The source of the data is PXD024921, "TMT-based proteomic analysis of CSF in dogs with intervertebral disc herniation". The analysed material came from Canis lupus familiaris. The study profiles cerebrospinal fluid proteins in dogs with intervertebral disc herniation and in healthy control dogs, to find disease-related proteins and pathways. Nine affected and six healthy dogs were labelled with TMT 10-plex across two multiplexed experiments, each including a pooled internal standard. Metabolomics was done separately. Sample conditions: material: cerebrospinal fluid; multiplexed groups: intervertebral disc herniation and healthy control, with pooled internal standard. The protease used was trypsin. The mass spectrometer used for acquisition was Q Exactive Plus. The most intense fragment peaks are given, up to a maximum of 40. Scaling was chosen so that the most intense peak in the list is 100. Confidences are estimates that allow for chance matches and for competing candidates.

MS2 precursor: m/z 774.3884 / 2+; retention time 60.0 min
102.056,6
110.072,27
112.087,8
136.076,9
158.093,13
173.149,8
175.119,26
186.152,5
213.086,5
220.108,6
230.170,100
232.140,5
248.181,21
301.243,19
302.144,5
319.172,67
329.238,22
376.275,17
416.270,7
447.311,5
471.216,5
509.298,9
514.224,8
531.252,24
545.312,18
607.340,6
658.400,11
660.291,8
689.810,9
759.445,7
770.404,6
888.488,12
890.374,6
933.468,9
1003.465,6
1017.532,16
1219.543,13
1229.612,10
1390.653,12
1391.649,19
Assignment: [TMT6plex]-VSELTEEPDSGR, probability 99%
Modifications: a TMT 6/10/11-plex tag on the N-terminus
Chemical formula: C61[13C]4H107N16[15N]O26
Calculated mass: 1546.7678 Da
Explained intensity: 70%
Bonds covered: 10 of 11
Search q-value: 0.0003
From protein: WAP, Kazal, immunoglobulin, Kunitz and NTR domain-containing protein 2 (WFIKKN2, A0A8C0NKQ9)
Location: 468-479
Neutral mass: 1546.762 Da
Stretches of unproven order: P8-D9
Annotation:
102.056	immonium E
112.087	immonium R-17
158.093	y(1)-17
175.119	y(1)
213.086	internal-PD
230.170	cleaved tag
232.140	y(2)
301.243	a(1)
302.144	y(3)-17
319.172	y(3)
329.238	b(1)
416.270	b(2)
514.224	y(5)-17
531.252	y(5)
545.312	b(3)
658.400	b(4)
660.291	y(6)
759.445	b(5)
888.488	b(6)
1003.465	y(9)
1017.532	b(7)
1219.543	y(11)
1229.612	b(9)